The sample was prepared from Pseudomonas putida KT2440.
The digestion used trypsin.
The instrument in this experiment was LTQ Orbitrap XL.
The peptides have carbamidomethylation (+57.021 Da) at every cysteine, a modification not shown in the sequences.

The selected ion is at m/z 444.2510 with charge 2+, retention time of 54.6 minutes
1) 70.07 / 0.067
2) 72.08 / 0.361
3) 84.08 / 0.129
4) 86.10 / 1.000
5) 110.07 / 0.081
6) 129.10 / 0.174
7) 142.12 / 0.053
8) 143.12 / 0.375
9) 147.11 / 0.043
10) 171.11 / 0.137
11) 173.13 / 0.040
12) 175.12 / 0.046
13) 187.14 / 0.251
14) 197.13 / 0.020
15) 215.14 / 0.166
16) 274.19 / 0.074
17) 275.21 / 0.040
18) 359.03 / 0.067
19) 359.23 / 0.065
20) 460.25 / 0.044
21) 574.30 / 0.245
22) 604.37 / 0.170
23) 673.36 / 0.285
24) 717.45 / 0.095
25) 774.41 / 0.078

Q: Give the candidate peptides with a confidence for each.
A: LTVNGEVR
Confidence: secure
Lower-ranked matches: nothing close

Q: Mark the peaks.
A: 86.10 = Imm-L/I | 72.08 = Imm-V | 673.36 = y6 | 187.14 = a2 | 574.30 = y5 | 215.14 = b2 | 774.41 = y7 | 274.19 = y2 | 175.12 = y1 | 460.25 = y4 | 197.13 = b2-H2O

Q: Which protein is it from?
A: Isomerase/hydrolase (ycgM, Q88CM7), residues 151 to 158.

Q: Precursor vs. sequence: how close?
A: The deviation from the calculated m/z of 444.2509 is +0.2 ppm.

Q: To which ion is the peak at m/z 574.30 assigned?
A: m/z: 574.30 | Ion: y5 | Description: the last 5 residues (NGEVR), charge 1+